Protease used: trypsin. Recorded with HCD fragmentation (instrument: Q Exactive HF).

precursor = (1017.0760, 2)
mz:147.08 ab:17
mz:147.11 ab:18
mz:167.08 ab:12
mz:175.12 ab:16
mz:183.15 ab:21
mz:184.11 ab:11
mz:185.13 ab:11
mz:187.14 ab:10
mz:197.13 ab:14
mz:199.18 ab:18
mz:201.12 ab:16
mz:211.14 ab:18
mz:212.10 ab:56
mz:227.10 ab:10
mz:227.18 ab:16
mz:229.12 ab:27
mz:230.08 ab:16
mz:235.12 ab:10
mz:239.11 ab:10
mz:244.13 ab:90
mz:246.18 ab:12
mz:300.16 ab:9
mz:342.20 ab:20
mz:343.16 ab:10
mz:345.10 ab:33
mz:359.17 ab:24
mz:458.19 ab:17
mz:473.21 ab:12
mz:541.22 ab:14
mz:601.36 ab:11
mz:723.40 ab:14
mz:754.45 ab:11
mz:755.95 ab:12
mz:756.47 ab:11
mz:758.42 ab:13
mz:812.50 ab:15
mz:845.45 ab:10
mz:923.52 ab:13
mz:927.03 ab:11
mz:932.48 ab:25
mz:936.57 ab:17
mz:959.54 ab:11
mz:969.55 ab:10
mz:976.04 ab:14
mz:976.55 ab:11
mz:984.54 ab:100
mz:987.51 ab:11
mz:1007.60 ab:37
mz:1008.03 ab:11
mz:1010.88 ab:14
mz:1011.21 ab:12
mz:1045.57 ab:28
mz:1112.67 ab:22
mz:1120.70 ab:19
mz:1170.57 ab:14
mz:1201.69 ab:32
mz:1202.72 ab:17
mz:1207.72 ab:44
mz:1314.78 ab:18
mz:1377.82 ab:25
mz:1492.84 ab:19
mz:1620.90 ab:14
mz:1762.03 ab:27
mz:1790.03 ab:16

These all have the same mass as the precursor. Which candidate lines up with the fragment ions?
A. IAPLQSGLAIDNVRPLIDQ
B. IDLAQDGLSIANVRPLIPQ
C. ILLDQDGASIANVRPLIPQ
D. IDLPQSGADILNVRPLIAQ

Choice B, IDLAQDGLSIANVRPLIPQ.

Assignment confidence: high
Explained peaks:
147.08 y1
201.12 a2
227.10 y2-NH3
229.12 b2
244.13 y2
300.16 internal DLA
342.20 b3
936.57 y8
1007.60 y9
1120.70 y10
1207.72 y11
1377.82 y13
1492.84 y14
1620.90 y15
1762.03 a17
1790.03 b17